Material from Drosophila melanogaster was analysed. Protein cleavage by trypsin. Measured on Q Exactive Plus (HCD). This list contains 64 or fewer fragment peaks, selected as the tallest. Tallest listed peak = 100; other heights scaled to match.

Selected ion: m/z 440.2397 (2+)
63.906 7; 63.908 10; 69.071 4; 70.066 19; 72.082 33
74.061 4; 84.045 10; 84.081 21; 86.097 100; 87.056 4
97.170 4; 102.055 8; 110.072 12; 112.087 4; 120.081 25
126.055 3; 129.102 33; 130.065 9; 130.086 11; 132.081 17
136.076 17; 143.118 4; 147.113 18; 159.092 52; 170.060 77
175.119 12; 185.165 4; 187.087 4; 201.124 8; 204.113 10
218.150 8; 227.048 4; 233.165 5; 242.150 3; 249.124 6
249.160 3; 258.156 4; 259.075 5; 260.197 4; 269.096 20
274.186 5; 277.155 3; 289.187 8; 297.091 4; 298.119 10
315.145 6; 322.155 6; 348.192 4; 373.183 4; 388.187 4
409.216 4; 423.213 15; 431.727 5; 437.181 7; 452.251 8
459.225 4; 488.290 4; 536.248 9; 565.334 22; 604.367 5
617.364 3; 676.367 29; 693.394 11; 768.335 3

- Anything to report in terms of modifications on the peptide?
  The answer is no.

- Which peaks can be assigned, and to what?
  84.045 [imm. Q-NH3]; 84.081 [imm. K-NH3]; 86.097 [imm. L/I]; 129.102 [y(1)-H2O]; 130.086 [y(1)-NH3]; 136.076 [imm. Y]; 147.113 [y(1)]; 159.092 [imm. W]; 201.124 [y(2)-NH3]; 218.150 [y(2)]; 289.187 [y(3)]; 298.119 [b(2)-NH3]; 315.145 [b(2)]; 348.192 [internal LYA]; 431.727 [precursor-NH3 2+]; 452.251 [y(4)]; 565.334 [y(5)]; 676.367 [y(6)-NH3]; 693.394 [y(6)]

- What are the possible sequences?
  WQLYAAK
Confidence in the match: 99%

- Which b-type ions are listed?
  b2.

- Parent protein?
  LP05054p (Dmel\CG3702, Q9VQX6), residues 309 to 315.